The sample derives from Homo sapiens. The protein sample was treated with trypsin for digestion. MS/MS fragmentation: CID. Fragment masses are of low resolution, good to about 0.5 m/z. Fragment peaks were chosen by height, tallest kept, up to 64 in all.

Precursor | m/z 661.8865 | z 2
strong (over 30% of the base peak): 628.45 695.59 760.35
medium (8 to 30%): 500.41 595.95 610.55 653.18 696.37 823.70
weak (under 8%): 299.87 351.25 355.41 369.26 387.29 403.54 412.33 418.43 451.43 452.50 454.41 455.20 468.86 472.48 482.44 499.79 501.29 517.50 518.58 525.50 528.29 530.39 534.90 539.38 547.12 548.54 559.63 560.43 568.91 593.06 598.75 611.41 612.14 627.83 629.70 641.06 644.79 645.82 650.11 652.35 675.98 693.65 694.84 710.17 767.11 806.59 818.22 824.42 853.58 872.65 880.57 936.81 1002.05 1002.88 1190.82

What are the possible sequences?
DASLLQPFK(tmtpro)
Est. probability: 99%

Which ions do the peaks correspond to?
451.43 is y1, 695.59 is y3, 823.70 is y4, 412.33 is y4++, 936.81 is y5, 387.29 is b4, 500.41 is b5, 628.45 is b6, 872.65 is b8, 806.59 is y4-NH3, 1190.82 is y8-NH3, 369.26 is b4-H2O, 482.44 is b5-H2O, 610.55 is b6-H2O, 472.48 is a5, 653.18 is prec-H2O++, 452.50 is y1 13C, 501.29 is b5 13C